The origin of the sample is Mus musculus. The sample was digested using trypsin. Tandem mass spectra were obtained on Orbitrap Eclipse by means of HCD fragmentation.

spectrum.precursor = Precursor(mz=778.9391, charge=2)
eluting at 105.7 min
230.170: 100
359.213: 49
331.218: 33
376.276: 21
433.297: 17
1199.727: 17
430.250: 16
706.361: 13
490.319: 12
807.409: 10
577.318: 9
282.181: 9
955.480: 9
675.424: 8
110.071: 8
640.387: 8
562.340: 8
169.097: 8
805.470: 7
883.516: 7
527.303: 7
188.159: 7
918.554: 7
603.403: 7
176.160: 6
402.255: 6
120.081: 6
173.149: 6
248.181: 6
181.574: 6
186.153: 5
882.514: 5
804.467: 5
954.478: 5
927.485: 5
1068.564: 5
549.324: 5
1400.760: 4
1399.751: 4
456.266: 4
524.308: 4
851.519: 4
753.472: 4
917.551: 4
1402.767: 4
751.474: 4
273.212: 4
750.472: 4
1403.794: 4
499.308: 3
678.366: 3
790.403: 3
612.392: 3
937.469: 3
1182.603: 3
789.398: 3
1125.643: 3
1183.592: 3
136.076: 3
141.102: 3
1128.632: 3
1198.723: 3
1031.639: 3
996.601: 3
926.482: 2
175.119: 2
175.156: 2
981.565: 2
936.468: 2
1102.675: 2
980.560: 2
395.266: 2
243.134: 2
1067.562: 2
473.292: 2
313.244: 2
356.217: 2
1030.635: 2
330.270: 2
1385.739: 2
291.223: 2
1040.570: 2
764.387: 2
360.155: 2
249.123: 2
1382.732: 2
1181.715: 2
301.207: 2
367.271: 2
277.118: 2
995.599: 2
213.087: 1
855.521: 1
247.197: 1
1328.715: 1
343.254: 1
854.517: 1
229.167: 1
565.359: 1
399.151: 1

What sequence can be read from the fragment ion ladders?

A precursor at m/z 778.9391 with charge 2+ means a neutral mass of 1555.864 Da.

y series (read from the C-terminus; start 19.018, water plus a proton):
y1 376.276: +357.258 = K(+229.16)
y2 490.319: +114.043 = N
y3 603.403: +113.084 = L/I
y4 750.472: +147.069 = F
y5 851.519: +101.047 = T
y6 980.560: +129.041 = E
The last y ion falls 576.31 short of MH+, which corresponds to a gap, left open

b ladder as read from the N-terminus, with a proton (1.007) as the base:
b1 359.213: +358.206 = E with the terminal +229.16
b2 430.250: +71.037 = A
b3 577.318: +147.068 = F
b4 706.361: +129.043 = E
b5 807.409: +101.048 = T
b6 954.478: +147.069 = F
b7 1067.562: +113.084 = L/I
The gap from the last b ion to the whole peptide (MH+, less water) is 471.30, which corresponds to possibly K(+229.16) + N (order not shown)

Matched to [TMT6plex]-EAFETFINK[TMT6plex], 1555.865 Da calc. The masses do not tell L from I, so that choice is not read from the ladders.

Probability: 99%
Assigned peaks: [(230.17, "whole tag"), (359.21, "b1"), (331.22, "a1"), (376.28, "y1"), (430.25, "b2"), (706.36, "b4"), (490.32, "y2"), (807.41, "b5"), (577.32, "b3"), (603.40, "y3"), (402.26, "a2"), (120.08, "immonium F"), (954.48, "b6"), (549.32, "a3"), (851.52, "y5"), (750.47, "y4"), (678.37, "a4"), (789.40, "b5-18"), (926.48, "a6"), (981.57, "y6 13C"), (936.47, "b6-18"), (980.56, "y6"), (1067.56, "b7"), (473.29, "y2-17")]
Likely interfering peptide: [TMT6plex]-EPALLELEGK[TMT6plex], 2+, precursor 778.97. Ions: y2 433.30, b2 456.27, b3 527.30, y3 562.34, b4 640.39, y4 675.42, b5 753.47, y5 804.47, b6 882.51, y6 917.55, b7 995.60, y7 1030.64, y9 1198.72